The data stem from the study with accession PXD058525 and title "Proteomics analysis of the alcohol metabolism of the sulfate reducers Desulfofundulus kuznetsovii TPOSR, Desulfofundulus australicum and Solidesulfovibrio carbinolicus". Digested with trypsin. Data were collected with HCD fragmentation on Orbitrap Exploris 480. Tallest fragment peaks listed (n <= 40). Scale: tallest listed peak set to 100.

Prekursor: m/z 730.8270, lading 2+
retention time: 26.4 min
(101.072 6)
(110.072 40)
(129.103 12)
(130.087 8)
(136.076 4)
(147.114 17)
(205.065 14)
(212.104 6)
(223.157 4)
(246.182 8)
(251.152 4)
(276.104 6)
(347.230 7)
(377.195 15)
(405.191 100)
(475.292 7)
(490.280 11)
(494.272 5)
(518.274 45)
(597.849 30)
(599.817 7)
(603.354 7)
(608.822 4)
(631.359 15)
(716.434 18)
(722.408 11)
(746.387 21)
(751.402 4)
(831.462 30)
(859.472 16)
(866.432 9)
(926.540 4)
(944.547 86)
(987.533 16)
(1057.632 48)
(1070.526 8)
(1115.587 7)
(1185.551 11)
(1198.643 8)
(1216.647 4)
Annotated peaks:
m/z 129.10: y1-H2O
m/z 130.09: y1-NH3
m/z 136.08: Y immonium
m/z 147.11: y1
m/z 205.07: b2
m/z 212.10: b3-CH4SO
m/z 246.18: y2
m/z 276.10: b3
m/z 751.40: y6
m/z 866.43: y7
m/z 1070.53: y9
m/z 1185.55: y10
Peptide candidates:
- M[Oxidation]GADGFDNLDYVK | 0.90
Precursor mass error: +7.2 ppm | Cleavages seen: 7 of 12 | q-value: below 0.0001 | Observed mass: 1459.639 Da